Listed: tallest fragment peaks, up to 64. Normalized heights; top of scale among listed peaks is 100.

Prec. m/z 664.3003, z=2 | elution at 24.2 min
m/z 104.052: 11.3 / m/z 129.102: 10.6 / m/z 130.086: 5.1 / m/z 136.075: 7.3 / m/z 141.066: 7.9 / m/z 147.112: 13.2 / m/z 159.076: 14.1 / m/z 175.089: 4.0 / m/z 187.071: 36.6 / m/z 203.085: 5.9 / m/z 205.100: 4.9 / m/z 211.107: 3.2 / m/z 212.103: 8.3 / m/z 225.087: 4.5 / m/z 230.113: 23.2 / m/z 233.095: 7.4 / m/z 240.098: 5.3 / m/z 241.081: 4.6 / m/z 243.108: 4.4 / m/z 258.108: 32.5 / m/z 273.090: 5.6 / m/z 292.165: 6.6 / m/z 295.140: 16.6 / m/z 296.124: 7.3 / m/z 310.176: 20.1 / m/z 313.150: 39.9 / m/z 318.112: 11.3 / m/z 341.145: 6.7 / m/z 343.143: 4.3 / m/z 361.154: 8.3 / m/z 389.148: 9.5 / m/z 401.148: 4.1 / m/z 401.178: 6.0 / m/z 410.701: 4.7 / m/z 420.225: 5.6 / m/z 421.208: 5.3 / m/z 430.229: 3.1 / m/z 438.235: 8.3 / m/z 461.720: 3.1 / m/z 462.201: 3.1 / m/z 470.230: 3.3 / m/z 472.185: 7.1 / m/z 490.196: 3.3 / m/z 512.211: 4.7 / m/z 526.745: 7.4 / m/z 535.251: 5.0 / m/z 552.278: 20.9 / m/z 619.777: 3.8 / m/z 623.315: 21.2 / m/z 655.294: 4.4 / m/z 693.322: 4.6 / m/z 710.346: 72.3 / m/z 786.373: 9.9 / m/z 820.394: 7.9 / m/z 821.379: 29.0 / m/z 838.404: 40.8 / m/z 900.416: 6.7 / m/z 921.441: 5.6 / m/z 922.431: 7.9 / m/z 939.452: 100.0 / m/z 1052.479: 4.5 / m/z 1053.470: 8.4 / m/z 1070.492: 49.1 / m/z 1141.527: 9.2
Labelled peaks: 147.112 y1, 310.176 y2, 438.235 y3, 552.278 y4, 623.315 y5, 710.346 y6, 838.404 y7, 939.452 y8, 470.230 y8 2+, 1070.492 y9, 1141.527 y10, 187.071 b2, 258.108 b3, 389.148 b4, 490.196 b5, 129.102 y1-H2O, 130.086 y1-NH3, 292.165 y2-H2O, 420.225 y3-H2O, 421.208 y3-NH3, 535.251 y4-NH3, 693.322 y6-NH3, 820.394 y7-H2O, 821.379 y7-NH3, 410.701 y7-H2O 2+, 921.441 y8-H2O, 922.431 y8-NH3, 461.720 y8-NH3 2+, 1052.479 y9-H2O, 1053.470 y9-NH3, 526.745 y9-H2O 2+, 619.777 y11-H2O 2+, 240.098 b3-H2O, 241.081 b3-NH3, 472.185 b5-H2O, 159.076 a2, 230.113 a3, 361.154 a4, 462.201 a5, 655.294 precursor-H2O 2+, 175.089 int. AM-CO, 203.085 int. AM, 205.100 int. MT-CO, 233.095 int. MT, 243.108 int. NQ, 318.112 int. N[Deamidated]AM, 401.178 int. QSAN, 104.052 Imm-M, 136.075 Imm-Y
Putative peptide: AN[Deamidated]AMTQSANQYK, probability 0.95
Modified residues: deamidation on N2
Chemical formula: C54H86N16O21S
Calculated monoisotopic mass: 1326.5874 Da
Intensity explained: 84%
Precursor neutral mass: 1326.586 Da
Order not shown by the fragments: A1-N2

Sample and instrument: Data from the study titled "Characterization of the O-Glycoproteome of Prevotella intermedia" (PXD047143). The sample analysed here came from Prevotella intermedia ATCC 25611 = DSM 20706. Sample details: strain: ATCC 25611. Peptides were generated by digestion with trypsin. Data acquired on Orbitrap Fusion Lumos.